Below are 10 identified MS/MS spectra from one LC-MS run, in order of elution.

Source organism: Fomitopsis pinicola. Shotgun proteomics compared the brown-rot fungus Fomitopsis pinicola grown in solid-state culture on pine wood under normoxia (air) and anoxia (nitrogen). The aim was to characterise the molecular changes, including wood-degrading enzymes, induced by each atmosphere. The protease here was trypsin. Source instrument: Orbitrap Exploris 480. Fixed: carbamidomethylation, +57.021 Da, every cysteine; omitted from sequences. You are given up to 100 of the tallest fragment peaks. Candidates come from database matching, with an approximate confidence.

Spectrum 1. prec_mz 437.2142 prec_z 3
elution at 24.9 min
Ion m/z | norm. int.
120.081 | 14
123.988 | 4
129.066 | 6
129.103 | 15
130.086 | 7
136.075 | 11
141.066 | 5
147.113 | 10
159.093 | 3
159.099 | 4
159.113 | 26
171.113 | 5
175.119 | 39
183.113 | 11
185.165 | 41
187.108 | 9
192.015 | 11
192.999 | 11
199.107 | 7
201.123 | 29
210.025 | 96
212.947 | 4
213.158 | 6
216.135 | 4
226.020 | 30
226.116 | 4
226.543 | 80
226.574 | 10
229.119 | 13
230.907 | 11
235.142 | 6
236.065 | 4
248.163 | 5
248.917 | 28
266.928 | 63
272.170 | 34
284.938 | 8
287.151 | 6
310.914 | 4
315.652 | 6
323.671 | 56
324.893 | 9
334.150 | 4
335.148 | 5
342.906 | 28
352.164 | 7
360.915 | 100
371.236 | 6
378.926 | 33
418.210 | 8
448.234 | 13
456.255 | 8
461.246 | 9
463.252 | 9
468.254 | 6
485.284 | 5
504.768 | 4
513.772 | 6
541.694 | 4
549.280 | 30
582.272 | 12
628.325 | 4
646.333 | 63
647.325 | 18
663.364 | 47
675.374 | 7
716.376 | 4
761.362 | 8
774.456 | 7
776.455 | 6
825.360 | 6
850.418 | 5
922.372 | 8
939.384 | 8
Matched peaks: y1 (175.12), y2 (272.17), y3 (371.24), y4 (485.28), b4 (582.27), b6 (825.36), b7 (939.38), y4-NH3 (468.25), b2-NH3 (287.15), b7-NH3 (922.37), imm(F) (120.08), imm(Y) (136.08)
Best match: FRYDENNVPR
Probability correct: 85%
Next best: VTPSYDPTMAAR at M+1 5%
Formula: C57H84N18O18
Precursor error: -0.2 ppm
Observed mass: 1308.621 Da
Probably co-isolated: IDPTLCR (2+), giving b2 (229.12), y2 (335.15), y3 (448.23), y4 (549.28), y5 (646.33), y6 (761.36)

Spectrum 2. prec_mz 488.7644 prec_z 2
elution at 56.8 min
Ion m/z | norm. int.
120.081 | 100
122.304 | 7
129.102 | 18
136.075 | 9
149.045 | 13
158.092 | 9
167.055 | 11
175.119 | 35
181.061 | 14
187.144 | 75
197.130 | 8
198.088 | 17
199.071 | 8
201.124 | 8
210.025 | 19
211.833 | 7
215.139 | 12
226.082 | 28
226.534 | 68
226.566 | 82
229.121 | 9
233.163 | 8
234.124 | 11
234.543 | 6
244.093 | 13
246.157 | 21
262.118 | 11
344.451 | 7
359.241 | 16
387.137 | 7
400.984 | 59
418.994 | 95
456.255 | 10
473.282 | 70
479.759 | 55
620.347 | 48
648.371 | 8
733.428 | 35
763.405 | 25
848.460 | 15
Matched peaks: y1 (175.12), y2 (246.16), y3 (359.24), y4 (473.28), y5 (620.35), y6 (733.43), y7 (848.46), b2 (244.09), y1-NH3 (158.09), y4-NH3 (456.26), b2-H2O (226.08), precursor-H2O++ (479.76), int(FN-CO) (234.12), int(FN) (262.12), imm(F) (120.08)
Best match: QDLFNIAR
Probability correct: 99%
Formula: C43H69N13O13
Precursor error: +0.5 ppm
Observed mass: 975.514 Da

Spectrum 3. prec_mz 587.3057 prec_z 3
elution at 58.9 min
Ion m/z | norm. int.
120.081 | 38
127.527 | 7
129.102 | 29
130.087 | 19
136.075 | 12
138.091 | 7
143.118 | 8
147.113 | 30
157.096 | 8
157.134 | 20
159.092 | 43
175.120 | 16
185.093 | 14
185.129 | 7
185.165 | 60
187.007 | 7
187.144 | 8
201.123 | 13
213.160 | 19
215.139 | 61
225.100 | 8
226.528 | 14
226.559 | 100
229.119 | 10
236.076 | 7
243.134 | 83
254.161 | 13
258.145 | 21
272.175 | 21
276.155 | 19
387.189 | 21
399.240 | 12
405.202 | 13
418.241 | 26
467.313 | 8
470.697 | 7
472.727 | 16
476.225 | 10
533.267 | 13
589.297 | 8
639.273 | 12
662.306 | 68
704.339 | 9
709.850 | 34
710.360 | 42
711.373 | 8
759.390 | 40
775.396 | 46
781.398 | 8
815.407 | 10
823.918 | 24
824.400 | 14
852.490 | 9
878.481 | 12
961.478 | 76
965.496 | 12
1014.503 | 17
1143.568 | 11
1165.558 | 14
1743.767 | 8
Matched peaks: y1 (147.11), y2 (276.16), y3 (405.20), y9 (1165.56), y11++ (709.85), y12++ (759.39), y13++ (823.92), b2 (243.13), b7 (878.48), y1-H2O (129.10), y1-NH3 (130.09), y2-H2O (258.15), y3-H2O (387.19), y13-NH3++ (815.41), a2 (215.14), imm(Y) (136.08), imm(W) (159.09)
Best match: IEVPRPWNYTVEEK
Probability correct: 99%
Formula: C81H122N20O24
Precursor error: +0.7 ppm
Observed mass: 1758.895 Da

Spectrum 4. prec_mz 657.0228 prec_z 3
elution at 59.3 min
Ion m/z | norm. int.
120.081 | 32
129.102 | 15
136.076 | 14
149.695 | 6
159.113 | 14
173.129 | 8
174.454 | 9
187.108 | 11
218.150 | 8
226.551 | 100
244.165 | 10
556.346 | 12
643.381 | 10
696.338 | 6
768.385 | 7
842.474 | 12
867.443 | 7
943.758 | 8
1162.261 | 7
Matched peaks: y2 (218.15), y5 (556.35), y6 (643.38), y8 (842.47), b2 (187.11), b8 (867.44), y1-H2O (129.10), a2 (159.11), imm(F) (120.08), imm(Y) (136.08)
Best match: VSYFKGNAFLAQSPQLAK
Probability correct: 90%
Formula: C92H141N23O25
Precursor error: -0.2 ppm
Protein match: Aspartate--tRNA ligase, cytoplasmic (FOMPIDRAFT_1014148, S8EJ70)
Observed mass: 1968.047 Da

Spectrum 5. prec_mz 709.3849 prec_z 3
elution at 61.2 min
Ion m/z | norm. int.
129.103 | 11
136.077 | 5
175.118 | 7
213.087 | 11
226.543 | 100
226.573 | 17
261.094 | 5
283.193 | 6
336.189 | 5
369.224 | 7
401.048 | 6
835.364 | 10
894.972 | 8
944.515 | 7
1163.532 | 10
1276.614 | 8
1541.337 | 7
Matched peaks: y1 (175.12), y7 (835.36), y10 (1163.53), y11 (1276.61), b6++ (369.22)
Best match: KRPINQILSLQDMEDVAR
Probability correct: 90%
Formula: C90H156N28O29S
Precursor error: +0.7 ppm
Protein match: L-lactate dehydrogenase (cytochrome) (FOMPIDRAFT_1058029, S8FSM8)
Observed mass: 2125.133 Da

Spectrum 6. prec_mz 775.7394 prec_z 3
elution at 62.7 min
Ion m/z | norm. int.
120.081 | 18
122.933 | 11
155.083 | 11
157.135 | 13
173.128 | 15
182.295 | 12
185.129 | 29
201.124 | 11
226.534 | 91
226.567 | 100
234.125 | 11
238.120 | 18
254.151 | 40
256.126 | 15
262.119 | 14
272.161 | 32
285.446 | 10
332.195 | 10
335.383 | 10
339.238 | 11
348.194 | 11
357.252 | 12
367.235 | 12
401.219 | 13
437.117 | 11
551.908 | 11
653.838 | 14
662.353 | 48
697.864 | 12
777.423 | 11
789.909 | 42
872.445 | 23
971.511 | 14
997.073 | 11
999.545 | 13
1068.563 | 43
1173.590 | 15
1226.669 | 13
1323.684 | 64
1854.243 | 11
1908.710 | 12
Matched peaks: y7 (872.45), y8 (971.51), y9 (1068.56), y12 (1323.68), y12++ (662.35), y13++ (697.86), y15++ (789.91), b2 (185.13), b3 (272.16), y12-NH3++ (653.84), b3-H2O (254.15), b4-H2O (367.24), a2 (157.14), int(PG) (155.08), int(SI-CO) (173.13), int(SI) (201.12), int(IFA) (332.20), int(SIF) (348.19), imm(F) (120.08)
Best match: LASIFAGSPSAPGTPVHSIQTMR
Probability correct: 90%
Formula: C102H165N29O31S
Precursor error: +0.7 ppm
Observed mass: 2324.196 Da

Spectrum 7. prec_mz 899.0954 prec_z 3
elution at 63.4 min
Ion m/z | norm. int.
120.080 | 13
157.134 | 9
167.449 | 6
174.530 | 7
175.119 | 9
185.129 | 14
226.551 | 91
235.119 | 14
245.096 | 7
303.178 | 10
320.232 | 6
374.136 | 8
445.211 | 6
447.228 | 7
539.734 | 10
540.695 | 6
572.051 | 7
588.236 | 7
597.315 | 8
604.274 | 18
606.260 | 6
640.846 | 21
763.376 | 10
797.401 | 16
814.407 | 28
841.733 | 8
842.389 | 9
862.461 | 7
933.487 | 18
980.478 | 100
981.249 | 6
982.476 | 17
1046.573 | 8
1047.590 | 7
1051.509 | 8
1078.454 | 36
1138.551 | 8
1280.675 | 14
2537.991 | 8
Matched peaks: y1 (175.12), y6 (763.38), y7 (862.46), y8 (933.49), y9 (1046.57), y11 (1280.68), y11++ (640.85), y14++ (797.40), y22+++ (841.73), b21++ (1138.55)
Best match: TAPM(ox)EVEAQEPTDPHLAVTLENMR
Probability correct: 90%
Formula: C113H183N31O41S2
Precursor error: +0.5 ppm
Protein match: Glycogen [starch] synthase (FOMPIDRAFT_1024034, S8E491)
Observed mass: 2694.264 Da

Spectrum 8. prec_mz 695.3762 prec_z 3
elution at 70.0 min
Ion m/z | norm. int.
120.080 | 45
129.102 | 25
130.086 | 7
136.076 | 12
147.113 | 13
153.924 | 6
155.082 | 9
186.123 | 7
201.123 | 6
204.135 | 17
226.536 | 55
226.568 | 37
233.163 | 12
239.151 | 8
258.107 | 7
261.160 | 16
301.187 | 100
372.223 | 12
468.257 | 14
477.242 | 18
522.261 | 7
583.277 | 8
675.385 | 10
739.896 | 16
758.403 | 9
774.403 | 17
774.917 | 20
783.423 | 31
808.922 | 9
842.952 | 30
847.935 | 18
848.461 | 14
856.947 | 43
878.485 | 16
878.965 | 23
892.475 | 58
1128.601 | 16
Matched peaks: y1 (147.11), y2 (204.14), y3 (301.19), y4 (372.22), y8 (848.46), y15++ (808.92), b4 (468.26), b5 (583.28), b8++ (477.24), b12++ (675.39), b13++ (739.90), b14++ (783.42), b15++ (856.95), b16++ (892.48), y1-H2O (129.10), y1-NH3 (130.09), y2-H2O (186.12), b2-NH3 (239.15), b2-NH3++ (120.08), b14-H2O++ (774.40), b14-NH3++ (774.92), b15-H2O++ (847.94), int(PG) (155.08)
Best match: VRPDDRVDILGLESFAPGK
Probability correct: 99%
Formula: C92H150N26O29
Precursor error: +0.3 ppm
Protein match: Aconitate hydratase, mitochondrial (FOMPIDRAFT_1051810, S8FI30)
Observed mass: 2083.107 Da

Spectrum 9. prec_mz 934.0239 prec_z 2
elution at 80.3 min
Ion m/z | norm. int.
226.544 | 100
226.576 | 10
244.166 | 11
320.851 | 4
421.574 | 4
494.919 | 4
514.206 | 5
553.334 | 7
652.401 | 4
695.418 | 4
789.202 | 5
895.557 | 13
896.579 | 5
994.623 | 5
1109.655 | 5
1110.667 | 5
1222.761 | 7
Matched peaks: y2 (244.17), y9 (895.56), y10 (994.62), y11 (1109.66), y12 (1222.76), b6-H2O (514.21), int(PVGTVV) (553.33), y11 iso1 (1110.67)
Best match: LGSCGGLIDVPVGTVVVPK
Probability correct: 90%
Formula: C83H143N21O25S
Precursor error: +2.6 ppm
Observed mass: 1866.033 Da

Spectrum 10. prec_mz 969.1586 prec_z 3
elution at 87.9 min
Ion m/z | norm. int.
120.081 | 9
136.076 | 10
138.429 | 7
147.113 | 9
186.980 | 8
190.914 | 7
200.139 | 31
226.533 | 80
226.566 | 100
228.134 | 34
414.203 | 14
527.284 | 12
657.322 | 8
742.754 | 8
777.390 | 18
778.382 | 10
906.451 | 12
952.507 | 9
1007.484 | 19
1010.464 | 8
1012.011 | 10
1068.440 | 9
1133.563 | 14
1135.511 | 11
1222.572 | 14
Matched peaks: y1 (147.11), y7 (777.39), y8 (906.45), y9 (1007.48), y12 (1222.57), y19++ (1012.01), y22++ (1133.56), b2 (228.13), b4 (414.20), b5 (527.28), a2 (200.14), imm(F) (120.08)
Best match: NIADLIGADPKDIVFTSGATESNNMAIK
Probability correct: 90%
Formula: C125H205N33O44S
Precursor error: +0.0 ppm
Observed mass: 2904.454 Da